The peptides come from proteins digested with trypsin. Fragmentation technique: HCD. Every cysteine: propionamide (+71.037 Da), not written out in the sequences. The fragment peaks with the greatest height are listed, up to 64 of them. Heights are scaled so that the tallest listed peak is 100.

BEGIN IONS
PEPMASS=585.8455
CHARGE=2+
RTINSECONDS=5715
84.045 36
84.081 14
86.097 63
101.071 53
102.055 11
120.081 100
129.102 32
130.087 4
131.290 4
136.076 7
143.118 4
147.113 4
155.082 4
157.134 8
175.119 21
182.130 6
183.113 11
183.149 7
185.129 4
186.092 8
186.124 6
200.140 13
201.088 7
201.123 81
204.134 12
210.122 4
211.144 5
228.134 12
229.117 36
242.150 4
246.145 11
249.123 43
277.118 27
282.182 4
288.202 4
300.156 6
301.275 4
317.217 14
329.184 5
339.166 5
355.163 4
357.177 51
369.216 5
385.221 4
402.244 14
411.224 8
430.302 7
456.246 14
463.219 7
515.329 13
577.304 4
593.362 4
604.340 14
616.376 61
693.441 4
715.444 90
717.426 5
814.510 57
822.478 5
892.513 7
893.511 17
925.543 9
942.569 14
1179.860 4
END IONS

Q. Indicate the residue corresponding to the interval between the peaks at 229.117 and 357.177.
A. Observed 128.060, residue mass 128.059, matched to glutamine (Q).

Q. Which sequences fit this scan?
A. DLQVVTINLR (confidence 99%)

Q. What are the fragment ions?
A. 84.045 (Imm-Q-NH3), 86.097 (Imm-L/I), 101.071 (Imm-Q), 175.119 (y1+), 200.140 (int. QV-CO), 201.123 (a2+), 228.134 (int. QV), 229.117 (b2+), 242.150 (int. LQ), 288.202 (y2+), 329.184 (a3+), 339.166 (b3-H2O+), 357.177 (b3+), 385.221 (y3-NH3+), 402.244 (y3+), 456.246 (b4+), 515.329 (y4+), 616.376 (y5+), 715.444 (y6+), 814.510 (y7+), 925.543 (y8-NH3+), 942.569 (y8+)
Likely interfering peptide: FEAEVYILGK (2+), giving 147.113 (y1+), 204.134 (y2+), 277.118 (b2+), 317.217 (y3+), 430.302 (y4+), 593.362 (y5+), 892.513 (y8+)